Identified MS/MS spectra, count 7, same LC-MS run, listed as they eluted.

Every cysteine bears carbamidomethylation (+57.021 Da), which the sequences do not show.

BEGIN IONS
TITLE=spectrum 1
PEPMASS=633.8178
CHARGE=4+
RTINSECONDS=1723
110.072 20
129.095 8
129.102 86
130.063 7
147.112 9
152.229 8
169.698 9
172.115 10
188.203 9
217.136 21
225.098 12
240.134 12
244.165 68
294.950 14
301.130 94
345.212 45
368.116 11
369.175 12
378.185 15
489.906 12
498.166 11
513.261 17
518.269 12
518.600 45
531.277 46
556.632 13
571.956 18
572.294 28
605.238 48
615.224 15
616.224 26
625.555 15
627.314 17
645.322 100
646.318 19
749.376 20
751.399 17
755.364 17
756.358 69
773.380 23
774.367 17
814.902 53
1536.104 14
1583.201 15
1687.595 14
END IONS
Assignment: EEKKEEEEKKEVMLQNGETPK
Estimated confidence: highly likely
Elemental formula: C106H178N28O41S
Explained intensity: 52%
Protein's organism: Homo sapiens
Neutral mass: 2531.242 Da
Peak labels: 147.112 y(1) +K | 244.165 y(2) +P | 345.212 y(3) +T | 531.277 y(5) +GE | 645.322 y(6) +N | 751.399 y(13)++ | 773.380 b(6) | 129.102 y(1)-H2O | 513.261 y(5)-H2O | 627.314 y(6)-H2O | 756.358 y(7)-NH3 | 369.175 b(3)-H2O | 755.364 b(6)-H2O | 378.185 b(6)-H2O++ | 749.376 b(12)-H2O++ | 814.902 b(13)-H2O++

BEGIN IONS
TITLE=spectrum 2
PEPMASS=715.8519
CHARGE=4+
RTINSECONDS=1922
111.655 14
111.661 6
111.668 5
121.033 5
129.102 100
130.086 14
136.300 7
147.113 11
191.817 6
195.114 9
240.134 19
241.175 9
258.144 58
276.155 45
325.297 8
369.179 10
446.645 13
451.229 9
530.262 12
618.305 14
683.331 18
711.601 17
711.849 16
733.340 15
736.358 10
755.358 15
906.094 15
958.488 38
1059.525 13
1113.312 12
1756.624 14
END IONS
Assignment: KEEEEKKEVMLQNGETPKDLNDEK
Estimated confidence: highly likely
Elemental formula: C119H198N32O47S
Explained intensity: 76%
Protein's organism: Homo sapiens
Neutral mass: 2859.378 Da
Peak labels: 147.113 y(1) +K | 276.155 y(2) +E | 618.305 y(5) +LND | 733.340 y(6) +D | 958.488 y(8) +PK | 1059.525 y(9) +T | 530.262 y(9)++ | 258.144 b(2) +KE | 451.229 b(7)++ | 129.102 y(1)-H2O | 130.086 y(1)-NH3 | 240.134 b(2)-H2O | 369.179 b(3)-H2O | 755.358 b(6)-H2O | 711.601 precursor-NH3++++ | 683.331 PKDLND internal | 711.849 precursor-NH3++++ 13C

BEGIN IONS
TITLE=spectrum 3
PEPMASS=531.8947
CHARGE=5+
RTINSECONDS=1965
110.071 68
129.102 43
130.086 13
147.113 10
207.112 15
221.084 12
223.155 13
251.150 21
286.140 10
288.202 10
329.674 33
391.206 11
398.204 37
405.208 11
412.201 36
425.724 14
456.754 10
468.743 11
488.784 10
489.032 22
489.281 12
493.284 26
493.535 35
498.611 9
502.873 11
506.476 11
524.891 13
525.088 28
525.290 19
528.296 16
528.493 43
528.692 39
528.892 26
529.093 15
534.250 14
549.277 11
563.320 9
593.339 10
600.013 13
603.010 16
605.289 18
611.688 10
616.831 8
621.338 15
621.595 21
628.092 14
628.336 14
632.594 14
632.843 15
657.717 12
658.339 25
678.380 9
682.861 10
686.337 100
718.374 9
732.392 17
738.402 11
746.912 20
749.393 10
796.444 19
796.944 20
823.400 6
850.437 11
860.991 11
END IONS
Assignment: SFRSAHHLKVHLRVHTGERPYK
Estimated confidence: almost certain
Elemental formula: C119H187N41O29
Explained intensity: 51%
Protein's organism: Homo sapiens
Neutral mass: 2654.437 Da
Peak labels: 147.113 y(1) +K | 749.393 y(6) | 850.437 y(7) +T | 425.724 y(7)++ | 678.380 y(11)++ | 746.912 y(12)++ +H | 796.444 y(13)++ +V | 611.688 y(15)+++ +LK | 391.206 b(3) +SFR | 549.277 b(5) +SA | 686.337 b(6) +H | 823.400 b(7) +H | 412.201 b(7)++ | 468.743 b(8)++ +L | 129.102 y(1)-H2O | 130.086 y(1)-NH3 | 738.402 y(12)-NH3++ | 207.112 a(2) | 658.339 a(6) | 528.296 precursor-H2O^5 | 528.493 precursor-NH3^5 | 110.071 Imm-H | 528.692 precursor-NH3^5 13C | 528.892 precursor-NH3^5 13C2 | 529.093 precursor-NH3^5 13C3 | 796.944 y(13)++ 13C

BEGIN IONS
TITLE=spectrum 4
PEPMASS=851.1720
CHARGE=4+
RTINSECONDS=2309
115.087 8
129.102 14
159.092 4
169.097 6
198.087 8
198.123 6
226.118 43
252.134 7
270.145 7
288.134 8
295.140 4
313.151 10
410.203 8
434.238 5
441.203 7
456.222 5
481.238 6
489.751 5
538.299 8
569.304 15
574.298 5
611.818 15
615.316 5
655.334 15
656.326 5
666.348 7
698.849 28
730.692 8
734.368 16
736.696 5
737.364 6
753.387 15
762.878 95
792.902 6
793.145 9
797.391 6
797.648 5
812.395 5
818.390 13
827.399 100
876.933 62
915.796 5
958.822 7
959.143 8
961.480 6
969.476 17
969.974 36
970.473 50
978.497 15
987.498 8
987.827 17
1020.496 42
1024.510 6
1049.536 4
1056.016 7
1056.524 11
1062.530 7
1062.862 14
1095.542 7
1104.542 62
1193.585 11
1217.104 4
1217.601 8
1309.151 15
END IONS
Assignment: GSAPQSGAKPSPQPATWVEGASSPRPPSSGAGPGSR as its M+1 isotope
Estimated confidence: highly likely
Elemental formula: C144H226N46O50
Explained intensity: 82%
Protein's organism: Homo sapiens
Neutral mass: 3400.659 Da (M+1 peak)
Peak labels: 969.476 y(11) | 611.818 y(13)++ +PR | 655.334 y(14)++ +S | 698.849 y(15)++ +S | 734.368 y(16)++ +A | 762.878 y(17)++ +G | 827.399 y(18)++ +E | 876.933 y(19)++ +V | 969.974 y(20)++ +W | 1020.496 y(21)++ +T | 1056.016 y(22)++ +A | 1104.542 y(23)++ +P | 736.696 y(23)+++ | 1217.104 y(25)++ +PQ | 1309.151 y(27)++ +PS | 915.796 y(28)+++ +K | 987.498 y(31)+++ +SGA | 1062.530 y(33)+++ +PQ | 313.151 b(4) | 1193.585 b(13) | 456.222 y(5)-NH3 | 818.390 y(18)-H2O++ | 1095.542 y(23)-H2O++ | 198.087 b(3)-H2O | 295.140 b(4)-H2O | 169.097 AP internal | 198.123 PQ-CO internal | 226.118 PQ internal | 252.134 PAT-H2O internal | 270.145 PAT internal | 288.134 TW internal | 410.203 PSPQ internal | 569.304 PQSGAK internal | 159.092 Imm-W | 970.473 y(20)++ 13C | 987.827 y(31)+++ 13C | 1056.524 y(22)++ 13C | 1062.862 y(33)+++ 13C | 1217.601 y(25)++ 13C

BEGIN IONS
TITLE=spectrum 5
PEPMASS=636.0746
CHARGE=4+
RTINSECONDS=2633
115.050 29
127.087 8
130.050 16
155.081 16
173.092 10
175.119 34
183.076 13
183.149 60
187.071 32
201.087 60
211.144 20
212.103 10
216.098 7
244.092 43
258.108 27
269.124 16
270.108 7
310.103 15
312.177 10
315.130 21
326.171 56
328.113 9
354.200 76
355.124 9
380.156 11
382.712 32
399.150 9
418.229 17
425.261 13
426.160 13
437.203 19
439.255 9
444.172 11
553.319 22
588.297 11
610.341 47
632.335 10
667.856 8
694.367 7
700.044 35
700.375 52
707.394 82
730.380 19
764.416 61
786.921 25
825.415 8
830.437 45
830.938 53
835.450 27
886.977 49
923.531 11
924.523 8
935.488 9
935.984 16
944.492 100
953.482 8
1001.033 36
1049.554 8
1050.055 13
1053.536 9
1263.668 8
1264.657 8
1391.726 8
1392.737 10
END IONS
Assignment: GGEAEPLDLSLRAGPGGEAGPGGALHR
Estimated confidence: almost certain
Elemental formula: C107H173N35O37
Explained intensity: 87%
Protein's organism: Homo sapiens
Neutral mass: 2540.269 Da
Peak labels: 175.119 y(1) +R | 312.177 y(2) +H | 425.261 y(3) +L | 553.319 y(5) +GA | 610.341 y(6) +G | 707.394 y(7) +P | 354.200 y(7)++ | 764.416 y(8) +G | 382.712 y(8)++ | 835.450 y(9) +A | 418.229 y(9)++ | 588.297 y(13)++ | 730.380 y(16)++ +RAG | 786.921 y(17)++ +L | 830.437 y(18)++ +S | 886.977 y(19)++ +L | 944.492 y(20)++ +D | 1001.033 y(21)++ +L | 1049.554 y(22)++ +P | 700.044 y(22)+++ | 115.050 b(2) +GG | 244.092 b(3) +E | 315.130 b(4) +A | 444.172 b(5) +E | 935.488 y(20)-H2O++ | 935.984 y(20)-NH3++ | 426.160 b(5)-H2O | 216.098 a(3) | 127.087 GP-CO internal | 155.081 GP internal | 173.092 EA-CO internal | 183.076 EA-H2O internal | 183.149 PL-CO internal | 187.071 GE internal | 201.087 EA internal | 211.144 PL internal | 212.103 GPG internal | 258.108 GEA internal | 269.124 GPGG internal | 326.171 PLD internal | 439.255 PLDL internal | 700.375 y(22)+++ 13C | 830.938 y(18)++ 13C | 1050.055 y(22)++ 13C

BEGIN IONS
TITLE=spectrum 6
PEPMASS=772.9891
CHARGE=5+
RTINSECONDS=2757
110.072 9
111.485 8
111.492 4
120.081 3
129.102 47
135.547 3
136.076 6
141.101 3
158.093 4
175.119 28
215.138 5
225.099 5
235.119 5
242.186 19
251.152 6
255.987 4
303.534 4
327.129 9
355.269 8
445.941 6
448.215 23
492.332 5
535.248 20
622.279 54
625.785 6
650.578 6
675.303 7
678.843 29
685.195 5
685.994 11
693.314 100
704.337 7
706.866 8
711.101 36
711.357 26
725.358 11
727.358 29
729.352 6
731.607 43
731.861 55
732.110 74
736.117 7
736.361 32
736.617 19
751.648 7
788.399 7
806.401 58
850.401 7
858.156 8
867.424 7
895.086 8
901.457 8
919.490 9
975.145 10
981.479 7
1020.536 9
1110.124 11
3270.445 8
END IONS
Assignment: LKLHTFESHKDEIFQVHWSPHNETILASSGTDR as its M+1 isotope
Estimated confidence: highly likely
Elemental formula: C172H259N49O53
Explained intensity: 37%
Protein's organism: Homo sapiens
Neutral mass: 3859.909 Da (M+1 peak)
Peak labels: 175.119 y(1) +R | 448.215 y(4) +GTD | 535.248 y(5) +S | 622.279 y(6) +S | 693.314 y(7) +A | 806.401 y(8) +L | 919.490 y(9) +I | 1020.536 y(10) +T | 242.186 b(2) +LK | 355.269 b(3) +L | 492.332 b(4) +H | 788.399 b(19)+++ | 158.093 y(1)-NH3 | 675.303 y(7)-H2O | 110.072 Imm-H | 120.081 Imm-F

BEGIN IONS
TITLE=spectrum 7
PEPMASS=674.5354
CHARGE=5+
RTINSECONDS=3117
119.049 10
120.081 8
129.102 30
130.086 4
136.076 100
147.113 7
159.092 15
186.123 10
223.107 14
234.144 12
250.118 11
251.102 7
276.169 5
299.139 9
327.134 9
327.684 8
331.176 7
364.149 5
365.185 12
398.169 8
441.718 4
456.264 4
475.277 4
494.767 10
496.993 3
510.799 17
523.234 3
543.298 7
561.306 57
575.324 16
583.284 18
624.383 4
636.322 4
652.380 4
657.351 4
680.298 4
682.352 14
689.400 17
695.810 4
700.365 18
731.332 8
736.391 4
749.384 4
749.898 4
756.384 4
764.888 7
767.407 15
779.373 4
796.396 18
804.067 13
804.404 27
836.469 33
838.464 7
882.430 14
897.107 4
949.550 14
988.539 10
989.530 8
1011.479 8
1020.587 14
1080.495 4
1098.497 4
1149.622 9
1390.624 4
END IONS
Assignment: GKYYAVNYPLRDGIDDESYEAIFKPVMSK
Estimated confidence: almost certain
Elemental formula: C154H230N36O47S
Explained intensity: 76%
Protein's organism: Homo sapiens
Neutral mass: 3367.641 Da
Peak labels: 147.113 y(1) +K | 234.144 y(2) +S | 365.185 y(3) +M | 561.306 y(5) +PV | 689.400 y(6) +K | 836.469 y(7) +F | 949.550 y(8) +I | 475.277 y(8)++ | 1020.587 y(9) +A | 510.799 y(9)++ | 1149.622 y(10) +E | 575.324 y(10)++ | 700.365 y(12)++ +SY | 764.888 y(13)++ +E | 804.067 y(21)+++ | 186.123 b(2) +GK | 583.284 b(5) +YYA | 682.352 b(6) +V | 796.396 b(7) +N | 749.384 b(13)++ | 129.102 y(1)-H2O | 130.086 y(1)-NH3 | 543.298 y(5)-H2O | 331.176 b(3)-H2O | 779.373 b(7)-NH3 | 223.107 SY-CO internal | 251.102 SY internal | 276.169 FK internal | 299.139 YY-CO internal | 327.134 YY internal | 364.149 YEA internal | 398.169 YYA internal | 456.264 KPVM internal | 652.380 PLRDGI internal | 120.081 Imm-F | 136.076 Imm-Y | 804.404 y(21)+++ 13C

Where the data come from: The sample comes from Homo sapiens. The proteins underwent trypsin digestion. MS2 fragmentation method: HCD.